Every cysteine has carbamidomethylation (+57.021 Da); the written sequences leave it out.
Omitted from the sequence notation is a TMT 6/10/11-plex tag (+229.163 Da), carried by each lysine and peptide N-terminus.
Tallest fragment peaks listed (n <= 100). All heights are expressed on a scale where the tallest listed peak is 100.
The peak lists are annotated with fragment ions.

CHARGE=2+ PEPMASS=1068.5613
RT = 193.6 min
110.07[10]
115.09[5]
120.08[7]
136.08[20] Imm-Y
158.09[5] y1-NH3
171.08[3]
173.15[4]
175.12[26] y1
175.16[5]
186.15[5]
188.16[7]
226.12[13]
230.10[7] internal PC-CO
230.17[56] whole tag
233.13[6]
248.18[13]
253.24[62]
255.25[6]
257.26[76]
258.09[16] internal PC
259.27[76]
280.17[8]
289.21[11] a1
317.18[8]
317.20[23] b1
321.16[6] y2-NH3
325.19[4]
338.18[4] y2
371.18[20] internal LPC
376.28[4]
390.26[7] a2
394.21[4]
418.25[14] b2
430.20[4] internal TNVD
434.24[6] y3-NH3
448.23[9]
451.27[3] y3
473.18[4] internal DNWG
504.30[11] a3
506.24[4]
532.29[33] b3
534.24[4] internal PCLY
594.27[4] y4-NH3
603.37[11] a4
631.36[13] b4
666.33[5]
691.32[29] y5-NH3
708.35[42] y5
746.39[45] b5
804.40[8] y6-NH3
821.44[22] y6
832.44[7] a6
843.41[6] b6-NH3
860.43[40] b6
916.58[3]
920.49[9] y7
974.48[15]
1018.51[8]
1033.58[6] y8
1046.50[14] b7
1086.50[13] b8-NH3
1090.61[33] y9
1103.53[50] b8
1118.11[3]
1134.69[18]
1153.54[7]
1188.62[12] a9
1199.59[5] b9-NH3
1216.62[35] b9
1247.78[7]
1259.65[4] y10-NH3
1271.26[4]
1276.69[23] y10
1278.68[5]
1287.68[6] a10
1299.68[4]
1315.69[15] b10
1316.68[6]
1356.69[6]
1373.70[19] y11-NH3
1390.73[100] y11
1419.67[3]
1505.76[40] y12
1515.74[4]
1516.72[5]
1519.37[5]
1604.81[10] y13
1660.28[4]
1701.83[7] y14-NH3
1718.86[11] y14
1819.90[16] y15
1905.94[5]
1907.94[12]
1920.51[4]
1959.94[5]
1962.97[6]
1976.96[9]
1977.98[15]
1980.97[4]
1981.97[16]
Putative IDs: {"STNVDNWGLVLPCLYR": "near certain, 99%"}
Molecular formula: C93[13C]4H151N24[15N]O27S
Bonds covered: 14 of 15
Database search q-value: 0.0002
Order not shown by the fragments: P12-C13

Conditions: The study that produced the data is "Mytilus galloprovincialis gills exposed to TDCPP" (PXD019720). The biological material was derived from Mytilus galloprovincialis. Sample conditions: run type: fraction series; material: gills; mixed conditions: control, solvent control (acetone) and TDCPP 10 µg/L at 7 and 28 days; extract: high pH reversed-phase peptide fraction; fraction: fraction 7. The protease here was trypsin. Measurements were performed with LTQ Orbitrap Elite as the instrument.